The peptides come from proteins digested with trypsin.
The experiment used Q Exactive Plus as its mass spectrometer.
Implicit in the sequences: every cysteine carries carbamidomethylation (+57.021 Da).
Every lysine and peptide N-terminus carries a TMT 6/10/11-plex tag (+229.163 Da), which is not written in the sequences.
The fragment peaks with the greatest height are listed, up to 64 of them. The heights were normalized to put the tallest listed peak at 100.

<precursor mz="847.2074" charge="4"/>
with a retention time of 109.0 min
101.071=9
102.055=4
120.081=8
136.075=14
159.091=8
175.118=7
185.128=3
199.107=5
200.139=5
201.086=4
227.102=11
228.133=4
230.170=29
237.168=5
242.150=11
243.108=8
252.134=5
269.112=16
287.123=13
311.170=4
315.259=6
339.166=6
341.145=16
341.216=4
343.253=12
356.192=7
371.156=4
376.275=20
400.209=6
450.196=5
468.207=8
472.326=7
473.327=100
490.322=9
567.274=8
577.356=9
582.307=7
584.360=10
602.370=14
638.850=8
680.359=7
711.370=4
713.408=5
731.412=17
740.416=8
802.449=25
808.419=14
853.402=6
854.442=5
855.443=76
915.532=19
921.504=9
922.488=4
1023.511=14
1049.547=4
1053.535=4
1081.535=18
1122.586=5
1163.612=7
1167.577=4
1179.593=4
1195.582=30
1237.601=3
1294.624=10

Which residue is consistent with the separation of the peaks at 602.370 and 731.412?
Observed 129.042, residue mass 129.043, matched to glutamate (E).

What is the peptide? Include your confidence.
1. IFSYDPENPPGSEVLQIQNILAEEPK [0.99]

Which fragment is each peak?
101.071 (imm. Q) | 102.055 (imm. E) | 120.081 (imm. F) | 136.075 (imm. Y) | 185.128 (internal LA) | 199.107 (internal PE-CO) | 200.139 (internal NI-CO) | 201.086 (internal AE) | 227.102 (internal PE) | 228.133 (internal NI) | 230.170 (cleaved tag) | 237.168 (y2^2) | 242.150 (internal LQ) | 243.108 (internal QN) | 252.134 (internal PPG) | 315.259 (a1) | 339.166 (internal PPGS) | 341.145 (internal PEN) | 341.216 (internal VLQ) | 343.253 (b1) | 356.192 (internal IQN) | 371.156 (internal PGSE) | 376.275 (y1) | 468.207 (internal PPGSE) | 473.327 (y2) | 490.322 (b2) | 567.274 (internal PPGSEV) | 577.356 (b3) | 584.360 (y3-H2O) | 602.370 (y3) | 713.408 (y4-H2O) | 731.412 (y4) | 740.416 (b4) | 802.449 (y5) | 855.443 (b5) | 915.532 (y6) | 1081.535 (b7) | 1195.582 (b8)

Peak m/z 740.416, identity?
Identity of m/z 740.416: b4 - the first 4 residues (IFSY), charge 1+.